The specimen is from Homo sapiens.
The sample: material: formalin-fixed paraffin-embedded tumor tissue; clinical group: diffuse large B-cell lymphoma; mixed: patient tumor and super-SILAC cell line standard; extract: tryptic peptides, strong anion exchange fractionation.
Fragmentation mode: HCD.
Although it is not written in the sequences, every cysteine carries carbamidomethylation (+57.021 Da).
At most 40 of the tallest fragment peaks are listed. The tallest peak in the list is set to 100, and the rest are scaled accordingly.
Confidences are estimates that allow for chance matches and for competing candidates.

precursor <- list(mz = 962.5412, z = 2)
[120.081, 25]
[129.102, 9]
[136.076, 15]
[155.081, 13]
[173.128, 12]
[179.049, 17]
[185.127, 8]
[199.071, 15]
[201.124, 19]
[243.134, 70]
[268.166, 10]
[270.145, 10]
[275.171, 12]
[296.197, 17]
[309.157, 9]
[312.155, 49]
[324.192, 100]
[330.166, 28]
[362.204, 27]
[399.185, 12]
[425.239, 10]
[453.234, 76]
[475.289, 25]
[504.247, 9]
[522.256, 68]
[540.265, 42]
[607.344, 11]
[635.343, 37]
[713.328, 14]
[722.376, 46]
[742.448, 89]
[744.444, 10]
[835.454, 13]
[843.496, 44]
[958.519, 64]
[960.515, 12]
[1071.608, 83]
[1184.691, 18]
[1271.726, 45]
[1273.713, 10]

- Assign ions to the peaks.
  129.10 -> y1-H2O, 155.08 -> PG internal, 201.12 -> y2-NH3, 243.13 -> LE internal, 268.17 -> PGI internal, 275.17 -> y3, 296.20 -> a3, 312.16 -> LES-H2O internal, 324.19 -> b3, 330.17 -> LES internal, 362.20 -> y4, 425.24 -> a4, 453.23 -> b4, 475.29 -> y5, 522.26 -> b5-H2O, 540.27 -> b5, 635.34 -> b6-H2O, 722.38 -> b7-H2O, 742.45 -> y8, 835.45 -> b8-H2O, 843.50 -> y9, 958.52 -> y10, 1071.61 -> y11, 1184.69 -> y12, 1271.73 -> y13

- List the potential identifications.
  [Gln->pyro-Glu]-QVLESISIIDTPGILSGAK
Posterior probability: 0.99